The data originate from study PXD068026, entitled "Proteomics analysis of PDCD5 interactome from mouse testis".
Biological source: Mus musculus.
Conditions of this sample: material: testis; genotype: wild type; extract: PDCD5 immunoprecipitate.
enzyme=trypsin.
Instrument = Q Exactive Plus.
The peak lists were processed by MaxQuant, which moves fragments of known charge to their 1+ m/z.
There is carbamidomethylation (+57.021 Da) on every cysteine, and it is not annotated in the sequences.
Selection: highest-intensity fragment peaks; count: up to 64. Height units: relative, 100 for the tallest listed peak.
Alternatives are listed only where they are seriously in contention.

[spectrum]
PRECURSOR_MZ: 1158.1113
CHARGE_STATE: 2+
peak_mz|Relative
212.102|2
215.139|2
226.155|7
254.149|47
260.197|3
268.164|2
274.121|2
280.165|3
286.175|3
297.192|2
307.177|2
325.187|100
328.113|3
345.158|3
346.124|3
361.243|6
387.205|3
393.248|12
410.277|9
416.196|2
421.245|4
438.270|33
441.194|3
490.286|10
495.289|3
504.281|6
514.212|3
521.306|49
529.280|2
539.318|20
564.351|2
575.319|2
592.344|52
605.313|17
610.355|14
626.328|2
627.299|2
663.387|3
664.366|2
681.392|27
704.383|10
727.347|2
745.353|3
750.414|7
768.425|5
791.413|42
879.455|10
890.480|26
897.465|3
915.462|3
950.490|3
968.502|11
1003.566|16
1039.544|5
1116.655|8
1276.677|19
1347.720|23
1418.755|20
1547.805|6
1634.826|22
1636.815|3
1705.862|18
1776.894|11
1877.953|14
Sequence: [+26.0157]-INALTAASEAACLIVSVDETIK - 85%
Mass error: -0.4 ppm
Matched intensity: 93%
Backbone bonds with an ion: 19 of 21
Organism: Mus musculus
Neutral mass: 2314.208 Da
Residues whose order the peaks leave open: I1-N2, I21-K22
Annotated peaks: 325.187 is b(3), 592.344 is b(6)-H2O, 521.306 is b(5)-H2O, 254.149 is b(2), 791.413 is y(7), 438.270 is b(4), 681.392 is b(7), 890.480 is y(8), 1347.720 is y(12), 1634.826 is y(15), 539.318 is b(5), 1418.755 is y(13), 1276.677 is y(11), 1705.862 is y(16), 605.313 is y(5), 1003.566 is y(9), 610.355 is b(6), 1877.953 is y(18), 1776.894 is y(17), 968.502 is b(10), 490.286 is y(4), 704.383 is y(6), 879.455 is b(9)-H2O, 410.277 is a(4), 1116.655 is y(10), 226.155 is a(2), 750.414 is b(8)-H2O, 361.243 is y(3), 1547.805 is y(14), 1039.544 is b(11), 768.425 is b(8), 421.245 is b(4)-NH3, 897.465 is b(9), 260.197 is y(2), 286.175 is internal ALT, 950.490 is b(10)-H2O, 328.113 is internal DET-H2O, 345.158 is internal ACL, 663.387 is b(7)-H2O, 346.124 is internal DET, 387.205 is internal CLI, 307.177 is b(3)-H2O, 664.366 is b(7)-NH3, 274.121 is internal CL, 215.139 is internal LT, 297.192 is a(3), 416.196 is internal AACL, 268.164 is internal ALT-H2O